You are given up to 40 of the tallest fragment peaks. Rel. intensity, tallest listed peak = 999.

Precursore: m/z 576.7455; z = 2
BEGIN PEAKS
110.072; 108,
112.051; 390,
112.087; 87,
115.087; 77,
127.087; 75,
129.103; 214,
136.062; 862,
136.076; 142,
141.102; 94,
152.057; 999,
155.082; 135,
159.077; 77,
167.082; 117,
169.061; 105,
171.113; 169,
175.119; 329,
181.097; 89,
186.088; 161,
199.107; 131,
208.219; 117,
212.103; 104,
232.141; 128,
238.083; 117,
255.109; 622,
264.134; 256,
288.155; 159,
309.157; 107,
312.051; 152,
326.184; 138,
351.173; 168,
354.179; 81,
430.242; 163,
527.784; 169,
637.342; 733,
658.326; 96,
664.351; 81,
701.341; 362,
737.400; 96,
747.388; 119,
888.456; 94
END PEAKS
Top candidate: GQS[Phospho]VPGPM[Oxidation]AGR
Match probability: 99%
Modifications: phosphorylation on S3 and oxidation on M8; Molecular formula: C43H74N15O18PS; Theoretical neutral mass: 1151.4795 Da; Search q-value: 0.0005; Precursor neutral mass: 1151.476 Da; Order not shown by the fragments: G1-Q2, S3-V4, P5-A9
Fragment ions: 112.087 is imm. R-NH3, 169.061 is b2-NH3, 175.119 is y1, 186.088 is b2, 232.141 is y2, 255.109 is b3-H3PO4, 351.173 is y7²⁺, 354.179 is b4-H3PO4, 637.342 is y7-CH4SO, 701.341 is y7

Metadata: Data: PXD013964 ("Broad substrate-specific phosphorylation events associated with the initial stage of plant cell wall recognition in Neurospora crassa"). The sample comes from Neurospora crassa. The sample: strain: FGSC 2489; genotype: wild type; medium: Vogel's salts, pre-grown on 2% sucrose; treatment: D-xylose; dose: 2 mM; time: 2 minute; extract: IMAC phosphopeptide enrichment. Digestion was done with trypsin. For these measurements the instrument was Q Exactive.